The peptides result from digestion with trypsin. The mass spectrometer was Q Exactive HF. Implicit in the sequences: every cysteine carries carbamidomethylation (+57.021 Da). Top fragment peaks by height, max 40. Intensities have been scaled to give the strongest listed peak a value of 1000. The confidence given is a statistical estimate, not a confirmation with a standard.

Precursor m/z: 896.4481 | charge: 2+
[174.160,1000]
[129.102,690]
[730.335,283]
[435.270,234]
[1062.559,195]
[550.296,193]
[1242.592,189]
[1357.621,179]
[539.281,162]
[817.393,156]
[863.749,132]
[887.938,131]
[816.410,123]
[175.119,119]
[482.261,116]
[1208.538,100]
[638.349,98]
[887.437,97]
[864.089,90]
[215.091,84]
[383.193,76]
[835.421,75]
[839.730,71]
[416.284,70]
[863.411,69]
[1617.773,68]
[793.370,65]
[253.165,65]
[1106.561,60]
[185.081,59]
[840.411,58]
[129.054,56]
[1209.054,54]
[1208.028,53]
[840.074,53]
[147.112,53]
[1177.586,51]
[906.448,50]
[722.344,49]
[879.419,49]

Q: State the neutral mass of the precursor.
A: 1790.882 Da, where the mass equals 2 times (m/z − 1.00728).

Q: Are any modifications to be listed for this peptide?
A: Reportable modification: yes; deamidation on N12.

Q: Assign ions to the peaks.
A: y1 +R (175.119); y3 +FL (435.270); y4 +N[+0.9840] (550.296); y6 +GD (722.344); y7 +L (835.421); y9 +NI (1062.559); y10 +D (1177.586); b6 (730.335); b11 (1242.592); b12 +N[+0.9840] (1357.621); b14 +FL (1617.773); b2-NH3 (253.165); precursor-H2O++ (887.437); precursor-NH3++ (887.938)

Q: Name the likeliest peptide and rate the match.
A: IRESEDNILGDN[+0.9840]FLR
Confidence: 0.99

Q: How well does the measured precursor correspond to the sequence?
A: Calc. m/z 896.4472, error +1.0 ppm.

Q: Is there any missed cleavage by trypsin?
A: 1, C-terminal to R2.

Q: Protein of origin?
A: Secreted aspartic protease 5 (SAP5, P43094), residues 374 to 388.

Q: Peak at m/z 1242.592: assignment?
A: m/z 1242.592 = b11; the first 11 residues (IRESEDNILGD), charge 1+.